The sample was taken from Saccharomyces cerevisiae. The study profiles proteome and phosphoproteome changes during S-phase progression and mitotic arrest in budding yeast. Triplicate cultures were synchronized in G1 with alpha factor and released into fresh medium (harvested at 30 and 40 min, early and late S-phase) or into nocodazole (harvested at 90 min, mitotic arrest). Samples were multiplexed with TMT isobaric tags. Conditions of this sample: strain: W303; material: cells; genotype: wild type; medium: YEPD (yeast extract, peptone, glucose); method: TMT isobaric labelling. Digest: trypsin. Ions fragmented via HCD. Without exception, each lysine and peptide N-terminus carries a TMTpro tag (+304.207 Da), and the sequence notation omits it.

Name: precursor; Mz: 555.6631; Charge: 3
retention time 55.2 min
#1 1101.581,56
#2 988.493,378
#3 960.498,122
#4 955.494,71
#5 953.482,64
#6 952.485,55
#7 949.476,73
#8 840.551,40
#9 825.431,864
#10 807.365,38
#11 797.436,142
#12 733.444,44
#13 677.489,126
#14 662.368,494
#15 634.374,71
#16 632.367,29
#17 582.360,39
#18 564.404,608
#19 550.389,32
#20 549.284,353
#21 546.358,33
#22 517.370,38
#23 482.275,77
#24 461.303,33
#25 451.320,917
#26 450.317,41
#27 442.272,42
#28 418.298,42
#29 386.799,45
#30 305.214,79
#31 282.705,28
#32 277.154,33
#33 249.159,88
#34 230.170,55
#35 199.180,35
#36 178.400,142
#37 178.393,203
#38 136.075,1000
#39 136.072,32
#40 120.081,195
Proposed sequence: LYDEYLLK
Match confidence: highly likely, 95%
Not ruled out: none close
Mods: only the fixed ones | Chemical formula: C67[13C]14H127N11[15N]4O21 | Theoretical neutral mass: 1663.9682 Da | Mass error: -0.4 ppm | Share of listed intensity explained: 66% | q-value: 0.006 | Protein match: MIOREX complex component 12 (MRX12, P47084) | Measured neutral mass: 1663.967 Da
Assigned peaks:
immonium Y: 136.075
internal YL-CO: 249.159
internal YL: 277.154
y(2)(2+): 282.705
intact tag: 305.214
b(1): 418.298
y(1): 451.320
y(2): 564.404
y(3): 677.489
a(4): 797.436
b(4): 825.431
y(4): 840.551
a(5): 960.498
b(5): 988.493
b(6): 1101.581